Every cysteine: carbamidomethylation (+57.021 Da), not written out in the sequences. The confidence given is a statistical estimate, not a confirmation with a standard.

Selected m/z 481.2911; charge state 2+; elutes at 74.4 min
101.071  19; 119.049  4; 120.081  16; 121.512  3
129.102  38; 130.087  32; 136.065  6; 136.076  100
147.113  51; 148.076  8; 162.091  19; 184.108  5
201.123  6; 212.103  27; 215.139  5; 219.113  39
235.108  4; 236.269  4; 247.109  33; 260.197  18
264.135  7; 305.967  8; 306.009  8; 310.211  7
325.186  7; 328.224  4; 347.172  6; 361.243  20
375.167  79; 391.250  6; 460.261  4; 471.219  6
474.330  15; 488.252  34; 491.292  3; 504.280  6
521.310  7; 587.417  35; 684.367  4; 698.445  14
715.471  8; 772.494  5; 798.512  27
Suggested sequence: [Delta:H(2)C(2)]-YGQLLTIK
Estimated confidence: 0.90
PTMs: an acetaldehyde adduct on the N-terminus; Error: +3.4 ppm; Intensity explained: 78%; Bonds covered: 7 of 7; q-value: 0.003; Organism: Clostridioides difficile; Observed mass: 960.568 Da; Order not shown by the fragments: none
Labelled peaks:
101.071  19 [Q immonium]; 119.049  4 [?]; 120.081  16 [?]; 121.512  3 [?]
129.102  38 [y1-H2O]; 130.087  32 [y1-NH3]; 136.065  6 [?]; 136.076  100 [Y immonium]
147.113  51 [y1]; 148.076  8 [?]; 162.091  19 [a1]; 184.108  5 [?]
201.123  6 [?]; 212.103  27 [?]; 215.139  5 [internal LT]; 219.113  39 [a2]
235.108  4 [?]; 236.269  4 [?]; 247.109  33 [b2]; 260.197  18 [y2]
264.135  7 [?]; 305.967  8 [?]; 306.009  8 [?]; 310.211  7 [internal LLT-H2O]
325.186  7 [?]; 328.224  4 [internal LLT]; 347.172  6 [a3]; 361.243  20 [y3]
375.167  79 [b3]; 391.250  6 [?]; 460.261  4 [?]; 471.219  6 [b4-NH3]
474.330  15 [y4]; 488.252  34 [b4]; 491.292  3 [?]; 504.280  6 [?]
521.310  7 [?]; 587.417  35 [y5]; 684.367  4 [b6-H2O]; 698.445  14 [y6-NH3]
715.471  8 [y6]; 772.494  5 [y7]; 798.512  27 [?]

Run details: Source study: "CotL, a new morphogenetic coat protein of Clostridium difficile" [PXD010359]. Organism of origin: Clostridioides difficile 630. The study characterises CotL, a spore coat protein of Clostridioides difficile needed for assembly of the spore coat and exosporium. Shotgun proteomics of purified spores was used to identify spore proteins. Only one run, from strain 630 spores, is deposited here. Peptides were generated by digestion with trypsin. MS instrument: Q Exactive HF | fragmentation: HCD.